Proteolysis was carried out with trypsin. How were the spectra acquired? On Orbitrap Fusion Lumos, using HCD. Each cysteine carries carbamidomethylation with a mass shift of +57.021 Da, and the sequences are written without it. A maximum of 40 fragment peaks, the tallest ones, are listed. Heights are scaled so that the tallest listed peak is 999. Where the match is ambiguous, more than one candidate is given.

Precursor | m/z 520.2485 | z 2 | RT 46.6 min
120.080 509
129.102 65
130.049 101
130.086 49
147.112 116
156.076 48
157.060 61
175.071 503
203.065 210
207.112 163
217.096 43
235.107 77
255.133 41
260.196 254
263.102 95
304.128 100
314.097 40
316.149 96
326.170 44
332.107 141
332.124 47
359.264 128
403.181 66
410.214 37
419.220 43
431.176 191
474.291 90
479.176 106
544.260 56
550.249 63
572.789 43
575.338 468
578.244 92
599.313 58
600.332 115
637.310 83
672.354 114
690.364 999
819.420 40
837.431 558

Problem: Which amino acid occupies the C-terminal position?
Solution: Lysine, K.

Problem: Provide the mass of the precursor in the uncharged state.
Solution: 1038.482 Da; that is (m/z − 1.00728) times 2.

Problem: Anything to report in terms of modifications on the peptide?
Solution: No, none to report.

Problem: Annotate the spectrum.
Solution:
- 120.080: imm. F
- 129.102: y1-18
- 130.086: y1-17
- 147.112: y1
- 175.071: a2
- 203.065: b2
- 207.112: int(SF-28)
- 217.096: int(SF-18)
- 235.107: int(SF)
- 260.196: y2
- 263.102: int(FD)
- 314.097: int(DTD-18)
- 316.149: int(TDV)
- 332.107: int(DTD)
- 332.124: b3-18
- 359.264: y3
- 410.214: y7-18^2+
- 419.220: y7^2+
- 431.176: int(DTDV)
- 474.291: y4
- 479.176: int(FDTD)
- 575.338: y5
- 672.354: y6-18
- 690.364: y6
- 819.420: y7-18
- 837.431: y7

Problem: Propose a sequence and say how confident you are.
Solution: DSFDTDVLK
Probability: 0.99

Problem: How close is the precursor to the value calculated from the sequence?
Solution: Calc. m/z 520.2508, error -4.3 ppm.

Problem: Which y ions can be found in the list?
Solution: y1, y2, y3, y4, y5, y6 and y7.

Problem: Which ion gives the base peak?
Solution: The identity of the m/z 690.364 peak is y6: the last 6 residues (DTDVLK), charge 1+.